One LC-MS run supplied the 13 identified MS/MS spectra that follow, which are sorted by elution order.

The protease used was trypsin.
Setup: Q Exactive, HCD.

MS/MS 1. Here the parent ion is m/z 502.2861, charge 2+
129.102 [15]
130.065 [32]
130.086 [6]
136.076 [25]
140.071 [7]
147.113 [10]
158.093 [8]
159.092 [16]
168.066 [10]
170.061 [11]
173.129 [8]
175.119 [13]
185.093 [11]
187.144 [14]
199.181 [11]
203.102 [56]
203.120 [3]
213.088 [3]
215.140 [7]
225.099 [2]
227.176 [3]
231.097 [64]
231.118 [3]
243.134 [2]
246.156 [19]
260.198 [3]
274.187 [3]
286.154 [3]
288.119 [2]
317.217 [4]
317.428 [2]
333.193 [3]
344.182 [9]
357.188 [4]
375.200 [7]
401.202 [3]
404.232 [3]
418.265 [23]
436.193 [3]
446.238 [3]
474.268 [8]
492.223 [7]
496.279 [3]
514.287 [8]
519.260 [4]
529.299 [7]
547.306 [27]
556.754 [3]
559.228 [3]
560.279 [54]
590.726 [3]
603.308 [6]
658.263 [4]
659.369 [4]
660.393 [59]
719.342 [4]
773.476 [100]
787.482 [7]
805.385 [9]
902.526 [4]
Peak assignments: 147.113 = y1 +K, 260.198 = y2 +I, 317.217 = y3 +G, 418.265 = y4 +T, 547.306 = y5 +E, 660.393 = y6 +L, 773.476 = y7 +I, 902.526 = y8 +E, 231.097 = b2 +TE, 344.182 = b3 +I, 129.102 = y1-H2O, 130.086 = y1-NH3, 529.299 = y5-H2O, 213.088 = b2-H2O, 203.102 = a2, 199.181 = int(IL-CO), 215.140 = int(EI-CO), 227.176 = int(IL), 243.134 = int(EI), 288.119 = int(ETG), 401.202 = int(LETG)
Assignment: TEILETGIK
Match probability: 99%
Also possible: none found
Calculated mass: 1002.5597 Da | Observed mass: 1002.558 Da | Residues the ladder does not order: none

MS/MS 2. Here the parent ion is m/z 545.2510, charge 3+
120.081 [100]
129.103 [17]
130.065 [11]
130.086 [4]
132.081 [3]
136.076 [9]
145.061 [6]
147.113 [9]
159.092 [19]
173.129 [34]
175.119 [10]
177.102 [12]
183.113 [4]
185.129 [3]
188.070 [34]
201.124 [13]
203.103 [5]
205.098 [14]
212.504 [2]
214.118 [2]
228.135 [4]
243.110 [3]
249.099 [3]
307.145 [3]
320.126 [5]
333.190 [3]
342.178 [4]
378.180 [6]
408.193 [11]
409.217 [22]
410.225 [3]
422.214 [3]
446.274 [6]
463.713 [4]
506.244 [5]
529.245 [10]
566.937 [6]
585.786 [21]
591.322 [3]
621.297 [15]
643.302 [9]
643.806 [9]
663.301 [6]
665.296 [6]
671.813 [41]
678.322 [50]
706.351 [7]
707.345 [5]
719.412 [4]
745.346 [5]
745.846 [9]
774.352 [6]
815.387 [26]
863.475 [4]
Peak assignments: 175.119 = y1 +R, 409.217 = y3 +SF, 621.297 = y5 +PD, 678.322 = y6 +G, 815.387 = y7 +H, 408.193 = y7^2+, 529.245 = y9^2+ +NQ, 585.786 = y10^2+ +L, 643.302 = y11^2+ +D, 671.813 = y12^2+ +G, 745.346 = y13^2+ +F, 145.061 = b2 +SG, 506.244 = y4-H2O, 463.713 = y8-NH3^2+, 663.301 = y12-NH3^2+, 177.102 = int(GF-CO), 205.098 = int(GF), 228.135 = int(LN), 243.110 = int(NQ), 320.126 = int(FGD), 120.081 = imm(F), 643.806 = y11^2+ 13C, 745.846 = y13^2+ 13C
Assignment: SGFGDLNQHGPDSFR
Match probability: 99%
Also possible: none found
Calculated mass: 1632.7281 Da | Observed mass: 1632.731 Da | Residues the ladder does not order: S1-G2, N7-Q8, P11-D12, S13-F14

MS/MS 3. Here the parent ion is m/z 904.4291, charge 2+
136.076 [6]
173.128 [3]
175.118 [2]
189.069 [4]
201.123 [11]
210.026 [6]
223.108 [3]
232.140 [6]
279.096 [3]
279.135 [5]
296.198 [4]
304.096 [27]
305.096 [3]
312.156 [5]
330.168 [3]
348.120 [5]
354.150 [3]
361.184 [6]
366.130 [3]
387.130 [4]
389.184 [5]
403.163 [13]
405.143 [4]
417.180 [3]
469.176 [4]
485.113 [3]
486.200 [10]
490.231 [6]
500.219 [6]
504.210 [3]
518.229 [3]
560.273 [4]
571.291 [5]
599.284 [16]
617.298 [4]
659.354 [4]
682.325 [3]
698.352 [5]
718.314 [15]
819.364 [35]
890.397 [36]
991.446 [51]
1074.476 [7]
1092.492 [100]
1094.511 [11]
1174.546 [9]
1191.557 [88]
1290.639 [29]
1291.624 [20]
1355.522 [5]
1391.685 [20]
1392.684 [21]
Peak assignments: 175.118 = y1 +R, 232.140 = y2 +G, 361.184 = y3 +E, 490.231 = y4 +E, 718.314 = y6 +NN, 819.364 = y7 +T, 890.397 = y8 +A, 991.446 = y9 +T, 1092.492 = y10 +T, 1191.557 = y11 +V, 1290.639 = y12 +V, 1391.685 = y13 +T, 189.069 = b2 +GM, 304.096 = b3 +D, 417.180 = b4 +I, 518.229 = b5 +T, 617.298 = b6 +V, 1074.476 = y10-H2O, 1174.546 = y11-NH3, 500.219 = b5-H2O, 599.284 = b6-H2O, 698.352 = b7-H2O, 389.184 = a4, 173.128 = int(TV-CO), 201.123 = int(TV), 312.156 = int(DIT-H2O), 330.168 = int(DIT), 1392.684 = y13 13C
Assignment: GMDITVVTTATNNEEGR
Match probability: 99%
Also possible: none found
Calculated mass: 1806.8418 Da | Observed mass: 1806.844 Da | Residues the ladder does not order: G1-M2

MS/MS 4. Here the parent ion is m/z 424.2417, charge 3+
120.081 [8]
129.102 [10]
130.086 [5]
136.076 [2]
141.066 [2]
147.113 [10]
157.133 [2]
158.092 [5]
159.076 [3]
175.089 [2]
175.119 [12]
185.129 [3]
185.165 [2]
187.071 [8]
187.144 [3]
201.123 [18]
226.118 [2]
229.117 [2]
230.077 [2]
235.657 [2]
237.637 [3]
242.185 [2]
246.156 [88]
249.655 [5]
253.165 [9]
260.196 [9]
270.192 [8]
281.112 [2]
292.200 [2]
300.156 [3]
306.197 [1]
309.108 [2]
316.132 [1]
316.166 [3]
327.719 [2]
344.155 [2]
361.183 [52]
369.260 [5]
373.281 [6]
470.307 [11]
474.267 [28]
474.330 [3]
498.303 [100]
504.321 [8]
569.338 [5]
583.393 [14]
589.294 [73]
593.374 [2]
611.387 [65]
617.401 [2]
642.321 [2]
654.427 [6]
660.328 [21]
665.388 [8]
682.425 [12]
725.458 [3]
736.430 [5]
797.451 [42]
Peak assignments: 175.119 = y1 +R, 246.156 = y2 +A, 361.183 = y3 +D, 474.267 = y4 +I, 237.637 = y4^2+, 589.294 = y5 +D, 660.328 = y6 +A, 270.192 = b2 +IR, 369.260 = b3 +V, 498.303 = b4 +E, 249.655 = b4^2+, 611.387 = b5 +I, 306.197 = b5^2+, 682.425 = b6 +A, 797.451 = b7 +D, 158.092 = y1-NH3, 344.155 = y3-NH3, 642.321 = y6-H2O, 253.165 = b2-NH3, 593.374 = b5-H2O, 470.307 = a4, 583.393 = a5, 654.427 = a6, 157.133 = int(IA-CO), 159.076 = int(AD-CO), 185.129 = int(IA), 187.071 = int(AD), 201.123 = int(VE-CO), 229.117 = int(VE), 300.156 = int(IAD)
Assignment: IRVEIADIDAR
Match probability: 99%
Also possible: none found
Calculated mass: 1269.7041 Da | Observed mass: 1269.703 Da | Residues the ladder does not order: I1-R2

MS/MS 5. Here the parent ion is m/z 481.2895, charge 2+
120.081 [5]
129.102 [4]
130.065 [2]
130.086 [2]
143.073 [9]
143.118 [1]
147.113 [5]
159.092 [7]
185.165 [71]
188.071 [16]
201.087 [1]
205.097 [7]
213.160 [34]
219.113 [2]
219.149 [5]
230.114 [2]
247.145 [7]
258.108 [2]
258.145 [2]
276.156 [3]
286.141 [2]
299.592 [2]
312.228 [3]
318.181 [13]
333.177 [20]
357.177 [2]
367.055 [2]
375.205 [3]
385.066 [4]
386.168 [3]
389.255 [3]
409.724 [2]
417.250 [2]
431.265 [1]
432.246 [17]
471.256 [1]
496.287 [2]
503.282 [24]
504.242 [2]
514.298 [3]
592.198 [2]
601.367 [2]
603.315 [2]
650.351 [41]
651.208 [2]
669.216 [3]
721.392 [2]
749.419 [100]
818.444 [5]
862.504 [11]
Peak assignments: 147.113 = y1 +K, 276.156 = y2 +E, 333.177 = y3 +G, 432.246 = y4 +V, 503.282 = y5 +A, 650.351 = y6 +F, 749.419 = y7 +V, 862.504 = y8 +I, 213.160 = b2 +VI, 312.228 = b3 +V, 129.102 = y1-H2O, 130.086 = y1-NH3, 258.145 = y2-H2O, 185.165 = a2, 219.113 = int(FA), 219.149 = int(VF-CO), 247.145 = int(VF), 286.141 = int(VGE), 318.181 = int(VFA), 357.177 = int(AVGE), 375.205 = int(FAVG), 417.250 = int(VFAV), 431.265 = int(IVFA), 120.081 = imm(F)
Assignment: VIVFAVGEK
Match probability: 99%
Also possible: none found
Calculated mass: 960.5644 Da | Observed mass: 960.564 Da | Residues the ladder does not order: none

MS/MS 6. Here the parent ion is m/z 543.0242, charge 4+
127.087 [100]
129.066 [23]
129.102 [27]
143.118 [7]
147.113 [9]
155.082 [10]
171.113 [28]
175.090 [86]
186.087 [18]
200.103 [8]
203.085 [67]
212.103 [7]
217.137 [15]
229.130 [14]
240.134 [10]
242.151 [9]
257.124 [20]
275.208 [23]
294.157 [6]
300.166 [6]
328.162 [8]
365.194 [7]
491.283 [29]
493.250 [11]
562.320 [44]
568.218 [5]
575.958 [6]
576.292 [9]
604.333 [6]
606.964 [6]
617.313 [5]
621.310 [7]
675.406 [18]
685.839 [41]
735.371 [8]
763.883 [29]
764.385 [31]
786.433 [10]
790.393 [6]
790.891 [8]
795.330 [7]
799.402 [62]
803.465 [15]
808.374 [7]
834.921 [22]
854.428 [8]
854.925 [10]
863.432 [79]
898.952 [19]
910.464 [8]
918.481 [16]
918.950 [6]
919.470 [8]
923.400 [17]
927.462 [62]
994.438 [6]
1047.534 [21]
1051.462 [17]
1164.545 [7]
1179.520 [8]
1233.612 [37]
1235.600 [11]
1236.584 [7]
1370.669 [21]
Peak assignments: 147.113 = y1 +K, 275.208 = y2 +K, 491.283 = y4 +SE, 562.320 = y5 +A, 675.406 = y6 +L, 803.465 = y7 +Q, 918.481 = y8 +D, 1047.534 = y9 +E, 1233.612 = y10 +W, 617.313 = y10^2+, 1370.669 = y11 +H, 685.839 = y11^2+, 735.371 = y12^2+ +V, 763.883 = y13^2+ +G, 834.921 = y15^2+ +AA, 863.432 = y16^2+ +G, 575.958 = y16^3+, 898.952 = y17^2+ +A, 927.462 = y18^2+ +G, 203.085 = b2 +AM, 129.102 = y1-H2O, 786.433 = y7-NH3, 790.393 = y14-H2O^2+, 790.891 = y14-NH3^2+, 854.428 = y16-H2O^2+, 854.925 = y16-NH3^2+, 918.950 = y18-NH3^2+, 175.090 = a2, 129.066 = int(GA), 143.118 = int(IG-CO), 171.113 = int(IG), 186.087 = int(GAG), 200.103 = int(AGA), 242.151 = int(QL), 257.124 = int(GAGA), 294.157 = int(GVH), 365.194 = int(AGVH), 568.218 = int(HWED), 576.292 = y16^3+ 13C, 764.385 = y13^2+ 13C
Assignment: AMIGAGAAGVHWEDQLASEKK
Match probability: 99%
Also possible: none found
Calculated mass: 2168.0684 Da | Observed mass: 2168.068 Da | Residues the ladder does not order: A1-M2, S18-E19

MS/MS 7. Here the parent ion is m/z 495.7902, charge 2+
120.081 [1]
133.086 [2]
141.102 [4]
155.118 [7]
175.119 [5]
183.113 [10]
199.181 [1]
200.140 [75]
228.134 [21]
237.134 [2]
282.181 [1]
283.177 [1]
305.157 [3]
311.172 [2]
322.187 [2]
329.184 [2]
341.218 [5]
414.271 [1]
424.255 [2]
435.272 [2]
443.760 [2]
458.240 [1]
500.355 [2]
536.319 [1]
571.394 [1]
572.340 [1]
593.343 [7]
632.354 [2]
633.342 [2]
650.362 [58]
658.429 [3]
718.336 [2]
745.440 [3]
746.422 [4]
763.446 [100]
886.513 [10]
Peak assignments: 175.119 = y1 +R, 322.187 = y2 +F, 435.272 = y3 +I, 536.319 = y4 +T, 593.343 = y5 +G, 650.362 = y6 +G, 763.446 = y7 +L, 228.134 = b2 +NI, 341.218 = b3 +L, 305.157 = y2-NH3, 632.354 = y6-H2O, 633.342 = y6-NH3, 745.440 = y7-H2O, 746.422 = y7-NH3, 200.140 = a2, 329.184 = int(LGGT), 120.081 = imm(F)
Assignment: NILGGTIFR
Match probability: 99%
Also possible: none found
Calculated mass: 989.5658 Da | Observed mass: 989.566 Da | Residues the ladder does not order: N1-I2

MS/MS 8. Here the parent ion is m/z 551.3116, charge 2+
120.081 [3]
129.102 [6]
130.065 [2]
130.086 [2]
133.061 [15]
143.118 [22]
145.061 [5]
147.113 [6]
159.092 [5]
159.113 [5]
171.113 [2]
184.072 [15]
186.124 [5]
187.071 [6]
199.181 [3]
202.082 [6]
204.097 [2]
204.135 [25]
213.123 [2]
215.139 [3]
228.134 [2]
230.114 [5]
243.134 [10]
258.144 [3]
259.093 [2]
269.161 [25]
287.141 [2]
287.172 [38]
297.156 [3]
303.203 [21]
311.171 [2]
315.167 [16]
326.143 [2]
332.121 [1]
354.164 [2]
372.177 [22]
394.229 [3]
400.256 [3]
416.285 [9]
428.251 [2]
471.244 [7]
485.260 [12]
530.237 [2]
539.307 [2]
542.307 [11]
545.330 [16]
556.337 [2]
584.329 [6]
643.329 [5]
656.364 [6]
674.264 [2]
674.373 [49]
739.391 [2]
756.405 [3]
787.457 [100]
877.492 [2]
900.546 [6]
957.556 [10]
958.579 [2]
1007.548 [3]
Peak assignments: 147.113 = y1 +K, 204.135 = y2 +G, 303.203 = y3 +V, 416.285 = y4 +L, 545.330 = y5 +E, 674.373 = y6 +E, 787.457 = y7 +I, 394.229 = y7^2+, 900.546 = y8 +I, 957.556 = y9 +G, 145.061 = b2 +GS, 202.082 = b3 +G, 315.167 = b4 +I, 428.251 = b5 +I, 129.102 = y1-H2O, 130.086 = y1-NH3, 186.124 = y2-H2O, 656.364 = y6-H2O, 184.072 = b3-H2O, 297.156 = b4-H2O, 287.172 = a4, 400.256 = a5, 542.307 = precursor-H2O^2+, 143.118 = int(GI-CO), 171.113 = int(GI), 215.139 = int(IE-CO), 243.134 = int(IE), 258.144 = int(SGI), 259.093 = int(EE), 354.164 = int(IEE-H2O), 372.177 = int(IEE), 471.244 = int(EELV), 485.260 = int(IIEE)
Assignment: GSGIIEELVGK
Match probability: 99%
Also possible: none found
Calculated mass: 1100.6077 Da | Observed mass: 1100.609 Da | Residues the ladder does not order: G1-S2

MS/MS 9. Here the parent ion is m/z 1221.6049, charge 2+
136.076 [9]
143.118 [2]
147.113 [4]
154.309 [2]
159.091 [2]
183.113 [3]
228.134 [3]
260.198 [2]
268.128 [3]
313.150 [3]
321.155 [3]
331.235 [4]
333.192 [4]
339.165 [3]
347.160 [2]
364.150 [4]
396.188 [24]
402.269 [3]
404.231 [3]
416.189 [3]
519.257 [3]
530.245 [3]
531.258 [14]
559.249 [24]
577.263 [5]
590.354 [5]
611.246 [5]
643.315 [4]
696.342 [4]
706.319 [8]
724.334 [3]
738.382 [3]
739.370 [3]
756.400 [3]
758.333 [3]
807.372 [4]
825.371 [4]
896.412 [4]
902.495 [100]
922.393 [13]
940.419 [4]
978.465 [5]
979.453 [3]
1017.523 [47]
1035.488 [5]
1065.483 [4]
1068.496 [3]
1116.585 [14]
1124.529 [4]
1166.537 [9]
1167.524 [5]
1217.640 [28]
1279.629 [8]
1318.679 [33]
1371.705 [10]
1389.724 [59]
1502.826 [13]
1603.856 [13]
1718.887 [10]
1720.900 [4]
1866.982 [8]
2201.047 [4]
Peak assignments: 147.113 = y1 +K, 260.198 = y2 +L, 331.235 = y3 +A, 402.269 = y4 +A, 590.354 = y6 +ST, 902.495 = y9 +PNT, 1017.523 = y10 +D, 1116.585 = y11 +V, 1217.640 = y12 +T, 1318.679 = y13 +T, 1389.724 = y14 +A, 1502.826 = y15 +I, 1603.856 = y16 +T, 1718.887 = y17 +D, 577.263 = b6, 724.334 = b7 +F, 940.419 = b9 +DT, 1124.529 = b11 +IA, 1371.705 = y14-H2O, 268.128 = b3-H2O, 339.165 = b4-H2O, 396.188 = b5-H2O, 559.249 = b6-H2O, 706.319 = b7-H2O, 922.393 = b9-H2O, 1035.488 = b10-H2O, 696.342 = a7, 228.134 = int(VGA), 313.150 = int(PNT), 364.150 = int(FDT), 136.076 = imm(Y)
Assignment: EVGAGYFDTIATTVDPNTSTAALK
Match probability: 99%
Also possible: none found
Calculated mass: 2441.1962 Da | Observed mass: 2441.195 Da | Residues the ladder does not order: E1-Y6, P16-T18, S19-T20

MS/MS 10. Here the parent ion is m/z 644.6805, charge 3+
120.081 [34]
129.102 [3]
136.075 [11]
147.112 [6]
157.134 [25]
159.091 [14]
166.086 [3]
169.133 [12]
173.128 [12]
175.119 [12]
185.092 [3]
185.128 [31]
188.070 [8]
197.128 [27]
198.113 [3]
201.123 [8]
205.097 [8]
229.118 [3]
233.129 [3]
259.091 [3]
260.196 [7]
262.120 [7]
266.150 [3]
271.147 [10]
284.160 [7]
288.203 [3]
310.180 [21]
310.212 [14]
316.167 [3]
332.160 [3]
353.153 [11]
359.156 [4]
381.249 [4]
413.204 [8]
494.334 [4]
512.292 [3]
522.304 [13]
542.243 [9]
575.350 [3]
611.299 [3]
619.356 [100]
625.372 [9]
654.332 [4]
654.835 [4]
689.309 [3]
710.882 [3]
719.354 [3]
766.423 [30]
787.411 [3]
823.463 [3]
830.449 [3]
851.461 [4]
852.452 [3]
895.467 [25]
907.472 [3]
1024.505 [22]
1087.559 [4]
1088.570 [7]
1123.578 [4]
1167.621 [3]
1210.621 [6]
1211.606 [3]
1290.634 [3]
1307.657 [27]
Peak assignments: 175.119 = y1 +R, 288.203 = y2 +I, 522.304 = y4 +YA, 619.356 = y5 +P, 310.180 = y5^2+, 766.423 = y6 +F, 895.467 = y7 +E, 1024.505 = y8 +E, 1123.578 = y9 +V, 1210.621 = y10 +S, 1307.657 = y11 +P, 654.332 = y11^2+, 710.882 = y12^2+ +L, 185.128 = b2 +AL, 316.167 = b3 +M, 512.292 = b5 +PV, 625.372 = b6 +L, 1290.634 = y11-NH3, 157.134 = a2, 169.133 = int(PV-CO), 185.092 = int(PS), 197.128 = int(PV), 201.123 = int(VE-CO), 229.118 = int(VE), 259.091 = int(EE), 266.150 = int(PSV-H2O), 284.160 = int(PSV), 310.212 = int(PVL), 332.160 = int(PYA), 413.204 = int(PSVE), 542.243 = int(PSVEE), 689.309 = int(PSVEEF), 120.081 = imm(F), 136.075 = imm(Y), 654.835 = y11^2+ 13C
Assignment: ALMPVLPSVEEFPYAIR
Match probability: 99%
Also possible: none found
Calculated mass: 1931.0227 Da | Observed mass: 1931.020 Da | Residues the ladder does not order: A1-L2, P4-V5, Y14-A15

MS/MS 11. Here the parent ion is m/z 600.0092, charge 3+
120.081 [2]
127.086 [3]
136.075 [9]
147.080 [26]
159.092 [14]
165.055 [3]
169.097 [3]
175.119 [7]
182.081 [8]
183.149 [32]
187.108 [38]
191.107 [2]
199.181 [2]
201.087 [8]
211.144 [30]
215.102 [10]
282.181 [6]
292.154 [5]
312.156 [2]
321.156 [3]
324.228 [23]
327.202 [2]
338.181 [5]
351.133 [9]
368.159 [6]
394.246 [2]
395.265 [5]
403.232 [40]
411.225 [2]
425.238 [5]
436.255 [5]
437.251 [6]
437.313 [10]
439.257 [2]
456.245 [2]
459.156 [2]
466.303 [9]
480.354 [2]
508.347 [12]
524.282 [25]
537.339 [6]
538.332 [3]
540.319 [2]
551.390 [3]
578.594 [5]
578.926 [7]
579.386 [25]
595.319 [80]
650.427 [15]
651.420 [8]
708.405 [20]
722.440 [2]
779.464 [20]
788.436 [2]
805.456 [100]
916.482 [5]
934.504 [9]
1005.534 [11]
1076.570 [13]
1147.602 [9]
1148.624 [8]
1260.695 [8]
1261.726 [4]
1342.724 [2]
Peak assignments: 175.119 = y1 +R, 338.181 = y2 +Y, 437.251 = y3 +V, 524.282 = y4 +S, 595.319 = y5 +A, 708.405 = y6 +I, 805.456 = y7 +P, 403.232 = y7^2+, 934.504 = y8 +E, 1005.534 = y9 +A, 1076.570 = y10 +A, 1147.602 = y11 +A, 1260.695 = y12 +L, 215.102 = b2 +DV, 312.156 = b3 +P, 425.238 = b4 +L, 722.440 = b7 +ILA, 321.156 = y2-NH3, 788.436 = y7-NH3, 916.482 = y8-H2O, 187.108 = a2, 183.149 = int(PL-CO), 201.087 = int(AE), 211.144 = int(PL), 282.181 = int(PIA), 324.228 = int(PLI), 327.202 = int(LAAA), 411.225 = int(AEPI), 437.313 = int(PLIL), 508.347 = int(PLILA), 579.386 = int(PLILAA), 136.075 = imm(Y)
Assignment: DVPLILAAAEPIASVYR
Match probability: 99%
Also possible: none found
Calculated mass: 1797.0036 Da | Observed mass: 1797.006 Da | Residues the ladder does not order: D1-V2

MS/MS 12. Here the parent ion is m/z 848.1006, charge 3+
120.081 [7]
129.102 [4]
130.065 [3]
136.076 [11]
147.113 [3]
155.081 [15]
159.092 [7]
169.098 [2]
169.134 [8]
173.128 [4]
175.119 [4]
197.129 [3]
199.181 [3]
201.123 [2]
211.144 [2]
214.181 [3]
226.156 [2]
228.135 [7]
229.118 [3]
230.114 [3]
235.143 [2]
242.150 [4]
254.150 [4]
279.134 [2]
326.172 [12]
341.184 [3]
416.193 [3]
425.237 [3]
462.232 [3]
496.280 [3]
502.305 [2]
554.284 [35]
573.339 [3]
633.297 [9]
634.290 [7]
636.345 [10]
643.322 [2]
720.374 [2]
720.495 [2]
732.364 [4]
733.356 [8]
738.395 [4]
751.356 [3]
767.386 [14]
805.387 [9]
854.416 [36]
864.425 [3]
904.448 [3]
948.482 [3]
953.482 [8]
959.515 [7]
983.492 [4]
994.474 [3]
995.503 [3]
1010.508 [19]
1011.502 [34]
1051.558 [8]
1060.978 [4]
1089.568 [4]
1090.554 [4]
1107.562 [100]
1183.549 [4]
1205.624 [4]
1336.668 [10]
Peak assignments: 175.119 = y1 +R, 636.345 = y5, 767.386 = y6 +M, 854.416 = y7 +S, 953.482 = y8 +V, 1010.508 = y9 +G, 1107.562 = y10 +P, 554.284 = y10^2+, 242.150 = b3 +AGL, 502.305 = b5 +FL, 573.339 = b6 +A, 720.374 = b7 +M(+15.99), 1011.502 = b9 +QY, 1336.668 = b12 +PVE, 994.474 = b9-NH3, 155.081 = int(PG), 169.134 = int(PV-CO), 197.129 = int(PV), 201.123 = int(VE-CO), 229.118 = int(VE), 254.150 = int(VPG), 326.172 = int(PVE), 341.184 = int(PGVS), 425.237 = int(PVEV), 462.232 = int(SNFL), 120.081 = imm(F), 136.076 = imm(Y)
Assignment: AGLFLAM(+15.99)QYPVEVPGVSMSNFLR
Match probability: 99%
Also possible: none found
Calculated mass: 2541.2760 Da | Observed mass: 2541.280 Da | Residues the ladder does not order: A1-L3, F4-L5, Q8-Y9, P10-E12, S19-L22

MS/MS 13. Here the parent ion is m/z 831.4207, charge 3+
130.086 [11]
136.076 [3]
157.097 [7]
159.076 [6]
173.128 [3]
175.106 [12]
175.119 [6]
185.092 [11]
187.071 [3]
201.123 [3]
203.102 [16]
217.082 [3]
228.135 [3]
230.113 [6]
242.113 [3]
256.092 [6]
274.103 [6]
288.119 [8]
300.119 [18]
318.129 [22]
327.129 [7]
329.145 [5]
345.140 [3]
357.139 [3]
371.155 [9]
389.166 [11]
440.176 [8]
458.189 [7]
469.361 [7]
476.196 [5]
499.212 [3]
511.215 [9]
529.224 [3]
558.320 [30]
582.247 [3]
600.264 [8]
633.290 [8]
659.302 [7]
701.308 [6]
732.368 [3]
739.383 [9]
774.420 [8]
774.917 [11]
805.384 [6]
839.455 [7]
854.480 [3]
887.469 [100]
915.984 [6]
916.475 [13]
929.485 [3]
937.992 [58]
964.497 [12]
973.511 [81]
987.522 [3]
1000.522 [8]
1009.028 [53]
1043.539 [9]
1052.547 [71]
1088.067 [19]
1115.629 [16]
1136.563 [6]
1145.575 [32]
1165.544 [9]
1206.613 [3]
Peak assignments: 175.119 = y1 +R, 1115.629 = y10, 558.320 = y10^2+, 774.420 = y14^2+, 887.469 = y16^2+ +PE, 937.992 = y17^2+ +T, 973.511 = y18^2+ +A, 1009.028 = y19^2+ +A, 1052.547 = y20^2+ +S, 1088.067 = y21^2+ +A, 1145.575 = y22^2+ +D, 203.102 = b2 +TT, 318.129 = b3 +D, 389.166 = b4 +A, 476.196 = b5 +S, 854.480 = y8-NH3, 929.485 = y17-NH3^2+, 964.497 = y18-H2O^2+, 1000.522 = y19-NH3^2+, 1043.539 = y20-H2O^2+, 1136.563 = y22-H2O^2+, 185.092 = b2-H2O, 300.119 = b3-H2O, 371.155 = b4-H2O, 458.189 = b5-H2O, 529.224 = b6-H2O, 600.264 = b7-H2O, 701.308 = b8-H2O, 175.106 = a2, 159.076 = int(AS), 187.071 = int(DA), 217.082 = int(TD), 230.113 = int(ASA), 256.092 = int(DAS-H2O), 274.103 = int(DAS), 288.119 = int(TDA), 345.140 = int(DASA), 659.302 = int(PEAVFD), 774.917 = y14^2+ 13C
Assignment: TTDASAATPEAVFDMIAASTPLRR
Match probability: 90%
Also possible: none found
Calculated mass: 2491.2377 Da | Observed mass: 2491.240 Da | Residues the ladder does not order: P9-E10, A11-D14, M15-R23